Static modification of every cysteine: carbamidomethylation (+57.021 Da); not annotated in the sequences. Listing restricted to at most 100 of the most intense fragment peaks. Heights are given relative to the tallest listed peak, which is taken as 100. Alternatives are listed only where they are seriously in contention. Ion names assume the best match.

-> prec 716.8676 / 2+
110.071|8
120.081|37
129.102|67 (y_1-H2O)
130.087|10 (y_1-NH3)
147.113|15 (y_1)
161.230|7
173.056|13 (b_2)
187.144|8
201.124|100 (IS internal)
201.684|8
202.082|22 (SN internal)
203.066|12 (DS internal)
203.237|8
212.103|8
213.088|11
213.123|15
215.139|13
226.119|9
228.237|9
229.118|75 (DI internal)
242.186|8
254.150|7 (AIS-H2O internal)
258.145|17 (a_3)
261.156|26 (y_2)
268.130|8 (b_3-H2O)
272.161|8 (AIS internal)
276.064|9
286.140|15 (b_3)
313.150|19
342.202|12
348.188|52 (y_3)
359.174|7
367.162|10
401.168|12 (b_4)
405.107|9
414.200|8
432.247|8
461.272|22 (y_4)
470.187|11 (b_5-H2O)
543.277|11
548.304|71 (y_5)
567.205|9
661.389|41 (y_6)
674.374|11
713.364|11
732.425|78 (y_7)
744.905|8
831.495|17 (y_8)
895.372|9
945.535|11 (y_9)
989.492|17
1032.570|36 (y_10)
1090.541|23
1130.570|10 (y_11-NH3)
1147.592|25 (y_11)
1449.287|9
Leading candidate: GDIDSNVAISLSNK (0.99)
Modifications: none | Matched intensity: 70% | Residues whose order the peaks leave open: G1-D2

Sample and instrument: For digestion, trypsin was used. Instrument = Q Exactive.